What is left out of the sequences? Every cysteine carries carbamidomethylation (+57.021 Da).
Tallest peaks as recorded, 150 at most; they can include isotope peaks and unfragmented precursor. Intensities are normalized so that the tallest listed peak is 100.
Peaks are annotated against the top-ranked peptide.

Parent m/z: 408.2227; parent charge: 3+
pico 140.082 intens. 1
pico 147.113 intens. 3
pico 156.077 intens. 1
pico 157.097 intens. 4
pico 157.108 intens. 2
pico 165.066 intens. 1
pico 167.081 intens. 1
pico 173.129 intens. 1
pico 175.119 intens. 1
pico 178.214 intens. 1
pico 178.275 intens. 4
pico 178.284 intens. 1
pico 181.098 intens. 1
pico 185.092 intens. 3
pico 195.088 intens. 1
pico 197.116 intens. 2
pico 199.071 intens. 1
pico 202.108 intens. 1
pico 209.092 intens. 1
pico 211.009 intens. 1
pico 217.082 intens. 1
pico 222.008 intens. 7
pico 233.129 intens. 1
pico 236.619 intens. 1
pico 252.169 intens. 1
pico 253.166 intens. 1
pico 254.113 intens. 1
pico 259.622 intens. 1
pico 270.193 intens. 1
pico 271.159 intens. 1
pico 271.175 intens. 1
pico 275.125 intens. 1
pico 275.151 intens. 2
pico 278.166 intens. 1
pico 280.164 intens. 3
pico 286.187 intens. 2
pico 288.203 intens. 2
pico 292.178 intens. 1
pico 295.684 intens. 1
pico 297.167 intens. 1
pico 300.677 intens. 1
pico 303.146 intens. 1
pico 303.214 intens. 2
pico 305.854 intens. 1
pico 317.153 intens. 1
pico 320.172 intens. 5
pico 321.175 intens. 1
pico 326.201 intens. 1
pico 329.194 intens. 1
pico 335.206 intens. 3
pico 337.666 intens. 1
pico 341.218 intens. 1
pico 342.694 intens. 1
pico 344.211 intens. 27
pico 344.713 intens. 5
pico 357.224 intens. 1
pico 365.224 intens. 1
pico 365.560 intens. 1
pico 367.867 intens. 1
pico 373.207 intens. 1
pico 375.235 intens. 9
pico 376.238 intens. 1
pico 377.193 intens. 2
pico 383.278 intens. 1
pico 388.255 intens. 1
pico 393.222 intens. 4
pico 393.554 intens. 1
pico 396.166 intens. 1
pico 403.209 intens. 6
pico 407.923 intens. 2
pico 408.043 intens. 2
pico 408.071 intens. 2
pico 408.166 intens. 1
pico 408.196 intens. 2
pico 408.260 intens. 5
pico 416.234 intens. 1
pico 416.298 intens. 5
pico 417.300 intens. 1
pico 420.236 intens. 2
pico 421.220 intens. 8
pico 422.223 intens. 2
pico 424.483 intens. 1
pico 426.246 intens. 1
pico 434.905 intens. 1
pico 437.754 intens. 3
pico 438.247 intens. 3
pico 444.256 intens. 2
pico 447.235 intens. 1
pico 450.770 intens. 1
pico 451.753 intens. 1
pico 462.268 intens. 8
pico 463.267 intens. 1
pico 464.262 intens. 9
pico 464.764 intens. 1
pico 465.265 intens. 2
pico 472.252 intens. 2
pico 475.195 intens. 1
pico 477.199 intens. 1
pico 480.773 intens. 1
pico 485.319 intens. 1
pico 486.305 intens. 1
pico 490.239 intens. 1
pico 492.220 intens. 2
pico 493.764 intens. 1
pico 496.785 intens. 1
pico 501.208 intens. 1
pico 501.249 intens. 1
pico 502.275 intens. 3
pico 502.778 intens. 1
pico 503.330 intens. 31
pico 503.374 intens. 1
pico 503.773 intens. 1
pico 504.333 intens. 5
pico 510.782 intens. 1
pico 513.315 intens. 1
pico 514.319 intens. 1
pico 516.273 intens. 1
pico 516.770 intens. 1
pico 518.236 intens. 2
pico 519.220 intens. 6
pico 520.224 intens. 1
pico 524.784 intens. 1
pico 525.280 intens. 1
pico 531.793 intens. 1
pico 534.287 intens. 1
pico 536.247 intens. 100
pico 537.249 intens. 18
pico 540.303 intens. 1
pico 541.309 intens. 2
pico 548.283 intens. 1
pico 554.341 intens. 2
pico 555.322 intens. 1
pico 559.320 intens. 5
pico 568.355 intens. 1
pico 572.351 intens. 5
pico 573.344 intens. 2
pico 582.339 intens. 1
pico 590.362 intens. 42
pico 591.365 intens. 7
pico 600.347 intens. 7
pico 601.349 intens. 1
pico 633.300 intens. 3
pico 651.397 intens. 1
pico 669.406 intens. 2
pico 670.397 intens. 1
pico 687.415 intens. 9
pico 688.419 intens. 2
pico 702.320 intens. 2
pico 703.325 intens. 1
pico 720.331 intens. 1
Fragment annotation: 147.113 is y1 | 157.097 is int. PS-CO | 167.081 is int. PS-H2O | 185.092 is int. PS | 199.071 is int. TD-H2O | 202.108 is b3-H2O(2+) | 217.082 is int. TD | 252.169 is y4(2+) | 259.622 is b4-H2O(2+) | 270.193 is int. LR | 286.187 is y2-NH3 | 292.178 is a2 | 295.684 is y5(2+) | 303.146 is b2-NH3 | 303.214 is y2 | 317.153 is b5(2+) | 320.172 is b2 | 321.175 is b2+i | 335.206 is y6-H2O(2+) | 344.211 is y6(2+) | 344.713 is y6(2+)+i | 357.224 is int. SLR | 393.222 is a3 | 403.209 is b3-H2O | 416.298 is y3 | 417.300 is y3+i | 421.220 is b3 | 422.223 is b3+i | 444.256 is int. SSLR | 477.199 is int. YTDP | 485.319 is y4-H2O | 486.305 is y4-NH3 | 503.330 is y4 | 504.333 is y4+i | 518.236 is b4-H2O | 519.220 is b4-NH3 | 520.224 is b4-NH3+i | 536.247 is b4 | 537.249 is b4+i | 541.309 is int. PSSLR | 572.351 is y5-H2O | 590.362 is y5 | 591.365 is y5+i | 633.300 is b5 | 669.406 is y6-H2O | 687.415 is y6 | 688.419 is y6+i | 702.320 is b6-H2O | 703.325 is b6-H2O+i | 720.331 is b6
Rank 1: RYTDPSSLRK (prob. 0.99)
Theoretical neutral mass: 1221.6466 Da | Error: -0.3 ppm | Explained intensity: 69% | Cleavages seen: 8 of 9 | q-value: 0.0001

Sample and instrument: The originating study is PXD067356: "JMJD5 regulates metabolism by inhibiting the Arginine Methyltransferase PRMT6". Organisms in this study: Homo sapiens and Mus musculus. Experimental condition: genotype: JMJD5 wild type. Peptides were produced with trypsin as the protease. Precursors were fragmented using HCD; instrument: Orbitrap Fusion Lumos.